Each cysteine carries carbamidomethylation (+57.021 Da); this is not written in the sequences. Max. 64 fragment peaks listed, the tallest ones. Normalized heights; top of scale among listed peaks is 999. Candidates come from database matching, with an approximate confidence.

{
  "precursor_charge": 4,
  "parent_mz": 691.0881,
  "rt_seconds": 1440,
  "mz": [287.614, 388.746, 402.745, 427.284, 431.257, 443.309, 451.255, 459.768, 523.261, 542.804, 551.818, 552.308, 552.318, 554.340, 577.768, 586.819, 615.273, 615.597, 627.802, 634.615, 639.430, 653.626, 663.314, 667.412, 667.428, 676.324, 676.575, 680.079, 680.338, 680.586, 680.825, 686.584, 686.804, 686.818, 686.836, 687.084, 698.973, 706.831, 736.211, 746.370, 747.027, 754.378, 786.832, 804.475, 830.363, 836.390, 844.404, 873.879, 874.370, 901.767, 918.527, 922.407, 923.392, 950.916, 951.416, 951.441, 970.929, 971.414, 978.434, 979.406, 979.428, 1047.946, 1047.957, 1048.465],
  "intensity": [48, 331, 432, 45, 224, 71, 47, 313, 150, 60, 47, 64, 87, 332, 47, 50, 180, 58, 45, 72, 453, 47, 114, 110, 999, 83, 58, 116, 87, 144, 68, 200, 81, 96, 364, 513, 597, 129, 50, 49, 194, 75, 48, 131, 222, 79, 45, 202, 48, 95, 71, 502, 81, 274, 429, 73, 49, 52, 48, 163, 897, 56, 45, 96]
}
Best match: RVLGQLHGGPSSCSATGTNRSDQYGR
Posterior probability: 90%
Could also be: none
Error: +4.4 ppm; Intensity explained: 75%; Backbone bonds with an ion: 11 of 25; Source protein: Protease 1 (P15636); Protein positions: 409-434; Organism: Achromobacter lyticus; Stretches of unproven order: R1-Q5, S12-C13, T16-D22, Q23-R26
Labelled peaks:
402.75	b(7) 2+
431.26	b(8) 2+
451.26	b(9)-NH3 2+
459.77	b(9) 2+
523.26	y(4)
542.80	b(11)-H2O 2+
554.34	b(5)
586.82	b(12)-NH3 2+
615.27	y(17) 3+
627.80	y(11) 2+
639.43	a(6)
663.31	y(12) 2+
667.43	b(6)
686.58	parent-H2O 4+
686.84	parent-NH3 4+
687.08	parent-NH3 4+ isotope
698.97	y(20) 3+
706.83	y(13) 2+
747.03	b(22) 3+
754.38	b(15) 2+
830.36	y(15) 2+
873.88	y(16) 2+
918.53	b(9)
922.41	y(17) 2+
950.92	y(18) 2+
951.42	y(18) 2+ isotope
978.43	y(8)-NH3
979.43	y(19) 2+
1047.96	y(20) 2+
1048.47	y(20) 2+ isotope

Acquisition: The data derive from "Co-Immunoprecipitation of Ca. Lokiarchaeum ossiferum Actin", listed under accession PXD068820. Source species: Candidatus Lokiarchaeum ossiferum. Enzymatic digestion was performed using trypsin. For these measurements the instrument was timsTOF HT.